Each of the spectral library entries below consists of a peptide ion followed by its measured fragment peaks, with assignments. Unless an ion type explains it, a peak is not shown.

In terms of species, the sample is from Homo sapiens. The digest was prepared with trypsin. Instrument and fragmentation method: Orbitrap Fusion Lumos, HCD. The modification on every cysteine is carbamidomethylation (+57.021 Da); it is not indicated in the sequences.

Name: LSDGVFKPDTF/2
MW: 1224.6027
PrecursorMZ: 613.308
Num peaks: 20
120.081 55 imm(F)
166.086 37 y1
173.128 77 a2
201.123 65 b2
213.087 15 int PD
267.134 21 y2
272.124 29 int DGV
276.170 59 int FK
314.134 18 int PDT
359.156 17 int SDGV
419.192 29 int DGVF
461.203 18 y4-H2O
479.214 85 y4
589.299 15 y5-H2O
607.309 56 y5
754.378 100 y6
853.447 21 y7
910.468 27 y8
1025.494 72 y9
1112.526 59 y10
How sure: 99%

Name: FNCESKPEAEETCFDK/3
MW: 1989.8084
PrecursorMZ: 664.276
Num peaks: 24
120.081 100 imm(F)
129.102 36 y1-H2O
133.043 12 imm(C(cam))
147.113 11 y1
216.134 21 int SK
245.092 24 b2-NH3
262.119 33 b2
262.140 13 y2
290.080 15 int CE
377.110 13 int CES
409.208 12 y3
569.239 13 y4
613.255 24 y10 2+
670.286 25 y5
677.303 12 y11 2+
720.820 21 y12 2+
776.335 14 y13-H2O 2+
785.340 16 y13 2+
799.329 22 y6
922.377 27 y15 2+
928.370 18 y7
999.403 18 y8
1128.450 9 y9
1225.505 77 y10
How sure: 99%

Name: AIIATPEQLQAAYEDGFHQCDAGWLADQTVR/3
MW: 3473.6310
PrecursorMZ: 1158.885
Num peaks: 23
157.133 50 a2
175.119 40 y1
185.128 86 b2
286.176 30 int IAT
298.212 86 b3
355.161 59 int PEQ
369.249 52 b4
468.245 32 int PEQL
470.298 30 b5
503.294 71 y4
667.341 29 int PEQLQA
689.359 29 y6
802.443 29 y7
988.431 39 y17 2+
1045.544 32 y9
1116.578 53 y10
1134.485 32 y19 2+
1205.529 36 y21 2+
1261.045 42 y22-NH3 2+
1391.636 38 y12
1503.180 100 y26 2+
1519.689 30 y13
1860.840 29 y16
How sure: 99%